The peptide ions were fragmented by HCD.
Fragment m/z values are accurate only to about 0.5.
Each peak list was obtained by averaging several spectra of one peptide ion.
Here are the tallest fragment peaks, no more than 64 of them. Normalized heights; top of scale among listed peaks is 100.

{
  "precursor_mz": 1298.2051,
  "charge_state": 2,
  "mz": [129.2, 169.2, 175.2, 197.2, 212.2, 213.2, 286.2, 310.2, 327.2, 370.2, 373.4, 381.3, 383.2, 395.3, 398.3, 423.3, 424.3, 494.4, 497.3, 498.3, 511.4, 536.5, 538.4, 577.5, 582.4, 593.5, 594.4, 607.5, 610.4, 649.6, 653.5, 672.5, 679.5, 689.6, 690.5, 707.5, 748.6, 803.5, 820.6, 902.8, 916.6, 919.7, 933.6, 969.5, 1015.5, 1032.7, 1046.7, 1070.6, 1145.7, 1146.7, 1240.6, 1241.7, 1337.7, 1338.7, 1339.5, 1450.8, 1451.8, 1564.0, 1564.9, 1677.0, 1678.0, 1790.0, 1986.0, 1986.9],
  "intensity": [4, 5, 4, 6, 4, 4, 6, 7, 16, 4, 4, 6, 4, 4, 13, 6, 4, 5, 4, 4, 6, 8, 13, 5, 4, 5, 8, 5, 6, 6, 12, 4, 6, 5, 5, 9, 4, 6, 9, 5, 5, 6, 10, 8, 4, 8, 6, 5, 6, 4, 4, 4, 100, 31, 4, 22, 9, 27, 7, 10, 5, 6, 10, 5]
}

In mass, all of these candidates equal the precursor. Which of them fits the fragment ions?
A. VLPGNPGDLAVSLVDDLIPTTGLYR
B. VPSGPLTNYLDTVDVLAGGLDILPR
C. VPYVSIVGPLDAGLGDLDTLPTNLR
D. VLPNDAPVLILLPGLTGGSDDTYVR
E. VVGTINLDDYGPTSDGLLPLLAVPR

D, which is VLPNDAPVLILLPGLTGGSDDTYVR. Tally of matched b and y ions: 4 for A, 4 for B, 4 for C, 20 for D and 1 for E.

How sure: confident
Fragment ions: 175.2 y1 +R, 538.4 y4 +TYV, 653.5 y5 +D, 969.5 y9, 1070.6 y10 +T, 1240.6 y12 +GL, 1337.7 y13 +P, 1450.8 y14 +L, 1564.0 y15 +L, 1677.0 y16 +I, 1790.0 y17 +L, 1986.0 y19 +PV, 213.2 b2 +VL, 310.2 b3 +P, 610.4 b6 +NDA, 707.5 b7 +P, 919.7 b9 +VL, 1032.7 b10 +I, 1145.7 b11 +L, 593.5 b6-NH3, 689.6 b7-H2O, 511.4 a5, 582.4 a6, 679.5 a7, 1146.7 b11 13C, 1241.7 y12 13C, 1338.7 y13 13C, 1451.8 y14 13C, 1564.9 y15 13C, 1678.0 y16 13C, 1986.9 y19 13C